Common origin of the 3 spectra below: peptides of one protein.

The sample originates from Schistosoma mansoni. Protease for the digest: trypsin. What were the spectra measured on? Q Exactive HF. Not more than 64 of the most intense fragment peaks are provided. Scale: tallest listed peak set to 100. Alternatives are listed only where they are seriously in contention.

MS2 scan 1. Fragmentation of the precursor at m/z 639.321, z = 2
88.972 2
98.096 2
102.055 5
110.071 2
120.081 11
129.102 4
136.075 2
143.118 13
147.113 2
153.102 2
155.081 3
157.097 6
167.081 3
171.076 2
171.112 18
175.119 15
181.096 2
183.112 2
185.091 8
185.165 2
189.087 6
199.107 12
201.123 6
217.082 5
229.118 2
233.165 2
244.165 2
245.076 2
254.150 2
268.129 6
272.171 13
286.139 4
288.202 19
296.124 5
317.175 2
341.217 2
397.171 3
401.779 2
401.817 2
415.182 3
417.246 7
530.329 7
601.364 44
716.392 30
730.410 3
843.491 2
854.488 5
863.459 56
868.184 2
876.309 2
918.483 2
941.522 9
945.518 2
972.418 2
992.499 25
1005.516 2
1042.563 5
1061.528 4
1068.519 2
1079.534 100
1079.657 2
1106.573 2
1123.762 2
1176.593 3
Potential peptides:
#1 TPSEFDAIELR - firm
Explained peaks: 102.055 is imm(E), 120.081 is imm(F), 157.097 is internal-PS-CO, 167.081 is internal-PS-H2O, 171.112 is a2, 175.119 is y1, 181.096 is b2-H2O, 185.091 is internal-PS, 189.087 is internal-SE-CO, 199.107 is b2, 217.082 is internal-SE, 268.129 is b3-H2O, 286.139 is b3, 288.202 is y2, 397.171 is b4-H2O, 415.182 is b4, 417.246 is y3, 530.329 is y4, 601.364 is y5, 716.392 is y6, 863.459 is y7, 992.499 is y8, 1061.528 is y9-H2O, 1079.534 is y9, 1176.593 is y10

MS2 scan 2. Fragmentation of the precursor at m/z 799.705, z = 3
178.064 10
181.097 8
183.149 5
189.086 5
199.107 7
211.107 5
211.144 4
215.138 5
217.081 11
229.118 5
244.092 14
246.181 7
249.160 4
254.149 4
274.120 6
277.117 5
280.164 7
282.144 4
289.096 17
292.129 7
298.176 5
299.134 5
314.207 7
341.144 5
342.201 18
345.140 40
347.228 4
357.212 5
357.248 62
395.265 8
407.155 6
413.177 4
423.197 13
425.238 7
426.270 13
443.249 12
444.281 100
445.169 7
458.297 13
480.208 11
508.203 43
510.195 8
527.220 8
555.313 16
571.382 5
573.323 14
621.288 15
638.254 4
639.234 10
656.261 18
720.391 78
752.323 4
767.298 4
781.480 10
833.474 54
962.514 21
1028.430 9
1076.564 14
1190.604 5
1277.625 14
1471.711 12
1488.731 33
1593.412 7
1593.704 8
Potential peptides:
#1 TDQYIC[+57.0215]QPNSNNEIFEPTVK - firm
Explained peaks: 181.097 is internal-PT-H2O, 189.086 is a2, 199.107 is internal-PT, 217.081 is b2, 244.092 is internal-DQ, 246.181 is y2, 274.120 is internal-IC[+57.0215], 277.117 is internal-FE, 280.164 is internal-PTV-H2O, 289.096 is internal-C[+57.0215]Q, 292.129 is internal-QY, 298.176 is internal-PTV, 299.134 is internal-PNS, 345.140 is b3, 347.228 is y3, 407.155 is internal-DQY, 413.177 is internal-PNSN, 426.270 is y4-H2O, 444.281 is y4, 445.169 is internal-SNNE, 480.208 is a4, 508.203 is b4, 527.220 is internal-PNSNN, 555.313 is y5-H2O, 573.323 is y5, 621.288 is b5, 656.261 is internal-PNSNNE, 720.391 is y6, 833.474 is y7, 962.514 is y8, 1076.564 is y9, 1190.604 is y10, 1277.625 is y11, 1471.711 is y13-NH3, 1488.731 is y13

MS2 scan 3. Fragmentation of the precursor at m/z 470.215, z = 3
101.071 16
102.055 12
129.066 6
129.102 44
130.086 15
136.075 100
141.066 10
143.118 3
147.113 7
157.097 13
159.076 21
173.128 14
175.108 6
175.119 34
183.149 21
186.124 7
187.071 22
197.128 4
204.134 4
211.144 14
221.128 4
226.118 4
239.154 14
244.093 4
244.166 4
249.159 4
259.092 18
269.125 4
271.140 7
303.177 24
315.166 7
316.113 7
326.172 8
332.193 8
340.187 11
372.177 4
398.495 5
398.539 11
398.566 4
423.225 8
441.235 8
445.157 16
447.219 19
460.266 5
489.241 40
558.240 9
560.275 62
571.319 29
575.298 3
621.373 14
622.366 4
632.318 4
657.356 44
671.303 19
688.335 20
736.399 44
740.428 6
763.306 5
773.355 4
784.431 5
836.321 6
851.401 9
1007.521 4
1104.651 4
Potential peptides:
#1 DAEELYQAGEQR - firm
Explained peaks: 101.071 is imm(Q), 102.055 is imm(E), 129.066 is internal-AG, 136.075 is imm(Y), 159.076 is a2, 175.119 is y1, 187.071 is b2, 259.092 is internal-EE, 303.177 is y2, 316.113 is b3, 372.177 is internal-EEL, 445.157 is b4, 489.241 is y4, 558.240 is b5, 560.275 is y5, 671.303 is y6-NH3, 688.335 is y6, 851.401 is y7

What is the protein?
Annexin (G4VI63).

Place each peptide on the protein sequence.
TDQYICQPNSNNEIFEPTVK (159-178), TPSEFDAIELR (255-265), DAEELYQAGEQR (344-355).

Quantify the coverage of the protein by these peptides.
43 of 487 residues covered (9%).